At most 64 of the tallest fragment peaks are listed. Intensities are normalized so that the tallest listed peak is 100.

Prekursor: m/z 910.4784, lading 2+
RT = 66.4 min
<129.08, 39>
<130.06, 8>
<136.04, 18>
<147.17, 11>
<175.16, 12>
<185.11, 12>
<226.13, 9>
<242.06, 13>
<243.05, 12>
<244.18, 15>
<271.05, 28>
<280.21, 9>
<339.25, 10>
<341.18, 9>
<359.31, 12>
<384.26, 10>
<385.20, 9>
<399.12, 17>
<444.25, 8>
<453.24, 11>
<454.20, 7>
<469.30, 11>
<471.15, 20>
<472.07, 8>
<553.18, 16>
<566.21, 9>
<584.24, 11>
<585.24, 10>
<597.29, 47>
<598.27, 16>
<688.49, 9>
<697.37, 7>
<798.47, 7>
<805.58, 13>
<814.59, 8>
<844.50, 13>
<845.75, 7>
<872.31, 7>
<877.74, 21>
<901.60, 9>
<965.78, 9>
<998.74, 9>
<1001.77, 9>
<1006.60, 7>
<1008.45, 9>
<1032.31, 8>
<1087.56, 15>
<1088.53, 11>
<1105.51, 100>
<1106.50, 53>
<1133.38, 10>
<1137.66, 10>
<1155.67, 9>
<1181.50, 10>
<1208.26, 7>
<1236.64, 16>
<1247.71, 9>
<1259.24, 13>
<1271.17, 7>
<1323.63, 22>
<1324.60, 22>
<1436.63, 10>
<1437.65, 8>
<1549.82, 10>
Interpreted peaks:
175.16  y(1) +R
399.12  y(3) +HS
798.47  y(7)
1008.45  y(9) +PI
1105.51  y(10) +P
1236.64  y(11) +M
1323.63  y(12) +S
1436.63  y(13) +L
1549.82  y(14) +L
271.05  b(3) +NGV
384.26  b(4) +L
584.24  b(6) +LS
244.18  y(2)-18
1087.56  y(10)-18
566.21  b(6)-18
697.37  b(7)-18
814.59  b(16)-18(2+)
469.30  a(5)
553.18  y(5)-18 or y(10)(2+)
901.60  precursor-18(2+)
1088.53  y(10)-18+i
1106.50  y(10)+i
1324.60  y(12)+i
1437.65  y(13)+i
Plausible peptides:
1. NGVLLSMPPIINGDHSR | near certain
PTMs: none
Calculated monoisotopic mass: 1818.9411 Da
Precursor error: +0.7 ppm
Bonds covered: 9 of 16
Precursor neutral mass: 1818.942 Da

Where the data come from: The sample was taken from Xenopus laevis. The sample: material: egg extract; extract: biotinylated H3.3 N-terminal tail peptide pull-down, streptavidin beads. Digestion enzyme: trypsin. Tandem mass spectra were obtained on Orbitrap Fusion by means of HCD fragmentation. Fragments were measured at unit resolution, so match them within 0.5 m/z.